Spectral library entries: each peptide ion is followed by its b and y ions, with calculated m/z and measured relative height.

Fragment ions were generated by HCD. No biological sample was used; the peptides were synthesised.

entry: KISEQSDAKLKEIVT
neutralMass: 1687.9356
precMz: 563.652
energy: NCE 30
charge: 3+
MZ: [120.07,735.91,785.45,724.39,788.38,219.13,451.29,679.37,780.93,242.19,859.42,614.85,702.44,586.32,589.36]
height: [100,100,91,82,73,45,45,45,36,27,27,18,18,9,9]
label: ["y1","b13 2+","b14 2+","y13 2+","b7","y2","y8 2+","b12 2+","y14 2+","b2","b8","b11 2+","y6","b5","y5"]

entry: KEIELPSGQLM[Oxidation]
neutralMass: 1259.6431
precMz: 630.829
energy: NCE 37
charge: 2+
MZ: [166.05,279.14,613.36,648.30,371.23,982.52,500.27,258.14,854.46,797.44,551.25,710.41,761.39,1095.60,407.20]
height: [100,58,43,33,23,18,17,14,6,5,3,3,3,3,1]
label: ["y1","y2","b5","y6","b3","b9","b4","b2","b8","b7","y5","b6","y7","b10","y3"]

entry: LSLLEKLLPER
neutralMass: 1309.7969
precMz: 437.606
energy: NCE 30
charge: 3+
MZ: [401.21,599.36,627.38,514.30,555.85,755.48,201.12,884.52,499.31,175.12,797.51,378.24,314.21,684.43,442.76,997.60,304.16]
height: [100,87,62,52,39,36,35,35,34,24,17,16,14,14,12,11,4]
label: ["y3","y10 2+","y5","y4","y9 2+","y6","b2","y7","y8 2+","y1","b7","y6 2+","b3","b6","y7 2+","y8","y2"]

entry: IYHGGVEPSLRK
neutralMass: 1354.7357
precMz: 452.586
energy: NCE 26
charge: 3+
MZ: [600.38,300.70,540.30,627.32,503.33,756.37,471.77,621.83,414.21,528.26,416.30,378.69,942.54,277.15,729.43,885.52,147.11,303.21,427.21,471.24,605.32,314.17,443.26]
height: [100,78,66,38,27,27,18,17,14,10,9,7,7,5,5,3,2,2,2,2,2,1,1]
label: ["y5","y5 2+","y10 2+","b6","y4","b7","y9 2+","y11 2+","b3","b5","y3","b7 2+","y9","b2","y6","y8","y1","y2","b8 2+","b4","b11 2+","b6 2+","y8 2+"]

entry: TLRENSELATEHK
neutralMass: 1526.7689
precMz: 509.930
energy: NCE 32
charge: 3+
MZ: [830.40,585.30,698.38,514.26,701.36,284.17,614.33,943.48,293.15,657.33,351.18,349.70,415.70,215.14,147.11,413.21,500.28,827.43,371.24,713.87,257.63,307.67,414.22,691.34,914.46,1014.52,1244.61]
height: [100,96,56,47,43,40,28,12,11,11,10,9,9,8,7,6,6,6,5,5,3,2,2,2,2,2,1]
label: ["b7","y5","y6","y4","b6","y2","b5","b8","y5 2+","y11 2+","b6 2+","y6 2+","b7 2+","b2","y1","y3","b4","y7","b3","y12 2+","y4 2+","b5 2+","y7 2+","b12 2+","y8","b9","b11"]